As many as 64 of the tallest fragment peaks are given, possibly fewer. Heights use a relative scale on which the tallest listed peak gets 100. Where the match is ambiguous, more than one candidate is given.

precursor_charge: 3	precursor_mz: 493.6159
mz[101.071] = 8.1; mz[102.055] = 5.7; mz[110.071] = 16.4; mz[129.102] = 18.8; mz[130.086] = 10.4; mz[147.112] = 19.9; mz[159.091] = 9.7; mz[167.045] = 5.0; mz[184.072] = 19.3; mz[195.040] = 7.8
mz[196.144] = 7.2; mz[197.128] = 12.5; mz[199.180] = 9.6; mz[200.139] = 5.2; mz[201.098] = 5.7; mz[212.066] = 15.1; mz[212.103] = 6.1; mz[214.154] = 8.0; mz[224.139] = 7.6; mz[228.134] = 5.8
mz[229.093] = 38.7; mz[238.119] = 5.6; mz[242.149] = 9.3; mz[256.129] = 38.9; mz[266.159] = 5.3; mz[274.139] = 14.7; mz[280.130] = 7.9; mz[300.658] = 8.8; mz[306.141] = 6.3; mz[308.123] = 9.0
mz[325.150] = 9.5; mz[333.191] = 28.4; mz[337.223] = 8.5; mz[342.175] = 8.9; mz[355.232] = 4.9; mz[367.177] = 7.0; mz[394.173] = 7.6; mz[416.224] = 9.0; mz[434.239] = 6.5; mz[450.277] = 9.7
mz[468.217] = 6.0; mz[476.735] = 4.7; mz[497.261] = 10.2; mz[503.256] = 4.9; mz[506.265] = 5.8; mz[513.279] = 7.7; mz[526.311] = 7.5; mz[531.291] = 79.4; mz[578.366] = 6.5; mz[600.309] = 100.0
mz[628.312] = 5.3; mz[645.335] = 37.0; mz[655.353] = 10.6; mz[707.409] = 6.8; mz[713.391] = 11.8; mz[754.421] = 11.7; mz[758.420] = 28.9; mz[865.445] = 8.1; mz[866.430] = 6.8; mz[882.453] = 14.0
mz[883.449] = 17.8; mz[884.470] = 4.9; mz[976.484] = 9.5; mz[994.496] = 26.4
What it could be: {"QLLLQEVENHKK": "99%"}
PTMs: none; Chemical formula: C65H111N19O20; Calculated mass: 1477.8253 Da; Precursor error: +0.4 ppm; Intensity explained: 27%; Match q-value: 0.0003
Assigned peaks:
mz[101.071] = 8.1 (a1); mz[102.055] = 5.7 (E immonium); mz[110.071] = 16.4 (H immonium); mz[129.102] = 18.8 (y1-18); mz[130.086] = 10.4 (y1-17); mz[147.112] = 19.9 (y1); mz[159.091] = 9.7 (unknown); mz[167.045] = 5.0 (unknown); mz[184.072] = 19.3 (unknown); mz[195.040] = 7.8 (unknown)
mz[196.144] = 7.2 (unknown); mz[197.128] = 12.5 (unknown); mz[199.180] = 9.6 (unknown); mz[200.139] = 5.2 (unknown); mz[201.098] = 5.7 (unknown); mz[212.066] = 15.1 (unknown); mz[212.103] = 6.1 (unknown); mz[214.154] = 8.0 (a2); mz[224.139] = 7.6 (b2-18); mz[228.134] = 5.8 (unknown)
mz[229.093] = 38.7 (unknown); mz[238.119] = 5.6 (unknown); mz[242.149] = 9.3 (b2); mz[256.129] = 38.9 (unknown); mz[266.159] = 5.3 (unknown); mz[274.139] = 14.7 (unknown); mz[280.130] = 7.9 (unknown); mz[300.658] = 8.8 (unknown); mz[306.141] = 6.3 (unknown); mz[308.123] = 9.0 (unknown)
mz[325.150] = 9.5 (unknown); mz[333.191] = 28.4 (unknown); mz[337.223] = 8.5 (b3-18); mz[342.175] = 8.9 (unknown); mz[355.232] = 4.9 (b3); mz[367.177] = 7.0 (unknown); mz[394.173] = 7.6 (unknown); mz[416.224] = 9.0 (unknown); mz[434.239] = 6.5 (unknown); mz[450.277] = 9.7 (unknown)
mz[468.217] = 6.0 (unknown); mz[476.735] = 4.7 (unknown); mz[497.261] = 10.2 (y8-18^2); mz[503.256] = 4.9 (unknown); mz[506.265] = 5.8 (y8^2); mz[513.279] = 7.7 (unknown); mz[526.311] = 7.5 (y4); mz[531.291] = 79.4 (unknown); mz[578.366] = 6.5 (b5-18); mz[600.309] = 100.0 (unknown)
mz[628.312] = 5.3 (unknown); mz[645.335] = 37.0 (unknown); mz[655.353] = 10.6 (y5); mz[707.409] = 6.8 (b6-18); mz[713.391] = 11.8 (unknown); mz[754.421] = 11.7 (y6); mz[758.420] = 28.9 (unknown); mz[865.445] = 8.1 (y7-18); mz[866.430] = 6.8 (y7-17); mz[882.453] = 14.0 (unknown)
mz[883.449] = 17.8 (y7); mz[884.470] = 4.9 (unknown); mz[976.484] = 9.5 (unknown); mz[994.496] = 26.4 (y8-17)

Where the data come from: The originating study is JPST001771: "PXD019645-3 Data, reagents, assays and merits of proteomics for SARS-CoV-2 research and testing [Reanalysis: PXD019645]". Recorded for this sample: material: cells. The proteins were cleaved with trypsin. The spectra were recorded on Orbitrap Fusion Lumos.